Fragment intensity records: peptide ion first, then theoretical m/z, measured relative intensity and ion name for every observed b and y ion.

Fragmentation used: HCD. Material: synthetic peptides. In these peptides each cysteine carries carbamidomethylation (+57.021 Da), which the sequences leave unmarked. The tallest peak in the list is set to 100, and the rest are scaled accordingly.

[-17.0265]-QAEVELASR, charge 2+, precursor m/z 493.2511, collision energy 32
* 175.119, 15.0% y1
* 183.076, 16.0% b2
* 262.151, 23.0% y2
* 312.119, 35.0% b3
* 333.188, 54.0% y3
* 337.695, 2.0% y6++
* 411.187, 23.0% b4
* 446.272, 69.0% y4
* 540.230, 8.0% b5
* 575.315, 100.0% y5
* 674.383, 22.0% y6
* 803.426, 3.0% y7

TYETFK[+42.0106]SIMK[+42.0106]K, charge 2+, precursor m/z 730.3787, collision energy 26
* 147.113, 22.0% y1
* 265.118, 70.0% b2
* 317.218, 29.0% y2
* 394.161, 26.0% b3
* 409.744, 1.0% y6++
* 448.259, 38.0% y3
* 483.278, 10.0% y7++
* 495.209, 13.0% b4
* 533.802, 8.0% y8++
* 561.343, 18.0% y4
* 598.323, 11.0% y9++
* 642.277, 4.0% b5
* 648.375, 72.0% y5
* 679.855, 8.0% y10++
* 812.383, 6.0% b6
* 818.480, 63.0% y6
* 899.415, 1.0% b7
* 965.549, 58.0% y7
* 1066.597, 98.0% y8
* 1143.539, 2.0% b9
* 1195.639, 100.0% y9
* 1313.645, 3.0% b10
* 1358.702, 1.0% y10

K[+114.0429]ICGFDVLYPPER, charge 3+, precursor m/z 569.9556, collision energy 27
* 175.119, 3.0% y1
* 249.637, 26.0% y4++
* 331.169, 8.0% y5++
* 356.229, 2.0% b2
* 401.214, 11.0% y3
* 418.192, 6.0% b6++
* 467.726, 7.0% b7++
* 498.267, 100.0% y4
* 516.260, 2.0% b3
* 524.268, 2.0% b8++
* 573.281, 1.0% b4
* 661.330, 57.0% y5
* 720.350, 3.0% b5
* 774.414, 17.0% y6
* 835.377, 23.0% b6
* 873.483, 2.0% y7
* 934.445, 40.0% b7
* 988.510, 1.0% y8
* 1047.529, 24.0% b8
* 1210.593, 3.0% b9

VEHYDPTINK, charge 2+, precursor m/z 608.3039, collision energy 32
* 147.113, 16.0% y1
* 229.118, 9.0% b2
* 261.156, 60.0% y2
* 366.177, 53.0% b3
* 374.240, 18.0% y3
* 494.248, 100.0% y8++
* 529.241, 16.0% b4
* 572.340, 79.0% y5
* 644.267, 56.0% b5
* 687.367, 13.0% y6
* 842.368, 27.0% b7
* 850.430, 39.0% y7
* 955.452, 8.0% b8
* 987.489, 21.0% y8

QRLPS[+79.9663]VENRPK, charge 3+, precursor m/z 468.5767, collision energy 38
* 147.113, 16.0% y1
* 244.166, 20.0% y2
* 257.658, 6.0% y4++
* 285.167, 28.0% b2
* 398.251, 31.0% b3
* 400.267, 19.0% y3
* 495.304, 24.0% b4
* 514.310, 80.0% y4
* 643.352, 100.0% y5
* 742.421, 12.0% y6

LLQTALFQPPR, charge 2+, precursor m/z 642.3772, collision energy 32
* 175.119, 11.0% y1
* 227.175, 27.0% b2
* 272.172, 6.0% y2
* 355.234, 17.0% b3
* 369.224, 100.0% y3
* 456.282, 5.0% b4
* 497.283, 32.0% y4
* 527.319, 9.0% b5
* 529.293, 2.0% y9++
* 640.403, 3.0% b6
* 644.352, 75.0% y5
* 757.436, 74.0% y6
* 787.471, 1.0% b7
* 828.473, 59.0% y7
* 929.520, 94.0% y8
* 1057.579, 42.0% y9
* 1170.663, 2.0% y10

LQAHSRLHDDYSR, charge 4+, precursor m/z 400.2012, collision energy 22
* 242.150, 7.0% b2
* 262.151, 3.0% y2
* 353.521, 2.0% b9+++
* 391.863, 5.0% b10+++
* 425.214, 7.0% y3
* 429.206, 11.0% y10+++
* 452.885, 100.0% y11+++
* 472.265, 2.0% b8++
* 495.571, 45.0% y12+++
* 540.241, 4.0% y4
* 574.776, 9.0% y9++
* 587.292, 2.0% b10++
* 643.305, 4.0% y10++
* 655.268, 2.0% y5

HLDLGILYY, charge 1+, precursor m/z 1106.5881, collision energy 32
* 251.150, 67.0% b2
* 345.145, 4.0% y2
* 366.177, 58.0% b3
* 479.261, 30.0% b4
* 536.283, 100.0% b5
* 649.367, 90.0% b6
* 762.451, 42.0% b7
* 925.514, 12.0% b8

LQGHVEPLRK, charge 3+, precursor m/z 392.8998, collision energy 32
* 147.113, 9.0% y1
* 218.619, 2.0% b4++
* 242.150, 7.0% b2
* 257.179, 9.0% y4++
* 299.171, 2.0% b3
* 303.214, 7.0% y2
* 332.674, 1.0% b6++
* 416.298, 7.0% y3
* 436.230, 11.0% b4
* 439.764, 32.0% y7++
* 468.275, 24.0% y8++
* 513.351, 100.0% y4
* 515.793, 2.0% b9++
* 532.304, 9.0% y9++
* 535.299, 2.0% b5
* 642.393, 62.0% y5
* 741.462, 62.0% y6
* 878.521, 8.0% y7
* 935.542, 2.0% y8

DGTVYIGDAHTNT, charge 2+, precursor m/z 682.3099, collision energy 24
* 120.066, 5.0% y1
* 173.056, 2.0% b2
* 274.103, 50.0% b3
* 373.172, 31.0% b4
* 496.228, 6.0% y9++
* 536.235, 33.0% b5
* 543.252, 11.0% y5
* 545.762, 8.0% y10++
* 649.319, 15.0% b6
* 658.279, 11.0% y6
* 715.301, 91.0% y7
* 828.385, 60.0% y8
* 991.448, 100.0% y9
* 1090.516, 16.0% y10

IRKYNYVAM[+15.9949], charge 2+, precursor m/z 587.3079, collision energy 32
* 166.053, 100.0% y1
* 237.090, 88.0% y2
* 270.192, 6.0% b2
* 336.159, 5.0% y3
* 338.200, 2.0% b5++
* 398.287, 4.0% b3
* 419.732, 13.0% b6++
* 469.266, 15.0% b7++
* 504.785, 8.0% b8++
* 561.351, 6.0% b4
* 675.394, 18.0% b5
* 838.457, 37.0% b6
* 937.525, 71.0% b7
* 1008.562, 45.0% b8

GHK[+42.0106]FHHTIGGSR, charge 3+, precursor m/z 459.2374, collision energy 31
* 175.119, 10.0% y1
* 195.088, 85.0% b2
* 319.172, 5.0% y3
* 325.164, 3.0% b5++
* 364.196, 32.0% y7++
* 365.193, 38.0% b3
* 376.194, 55.0% y4
* 393.693, 15.0% b6++
* 432.725, 28.0% y8++
* 444.217, 11.0% b7++
* 489.278, 68.0% y5
* 506.260, 16.0% y9++
* 512.262, 14.0% b4
* 529.270, 1.0% b9++
* 557.781, 6.0% b10++
* 590.326, 100.0% y6
* 591.312, 98.0% y10++
* 601.297, 4.0% b11++
* 649.320, 27.0% b5
* 659.842, 1.0% y11++
* 727.385, 39.0% y7
* 864.443, 8.0% y8

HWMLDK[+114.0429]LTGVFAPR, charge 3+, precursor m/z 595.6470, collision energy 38
* 175.119, 14.0% y1
* 272.172, 17.0% y2
* 324.146, 51.0% b2
* 343.209, 15.0% y3
* 455.186, 15.0% b3
* 490.277, 50.0% y4
* 568.270, 14.0% b4
* 589.346, 16.0% y5
* 646.367, 81.0% y6
* 683.297, 19.0% b5
* 747.415, 100.0% y7
* 860.499, 20.0% y8
* 925.435, 4.0% b6
* 1217.664, 5.0% y10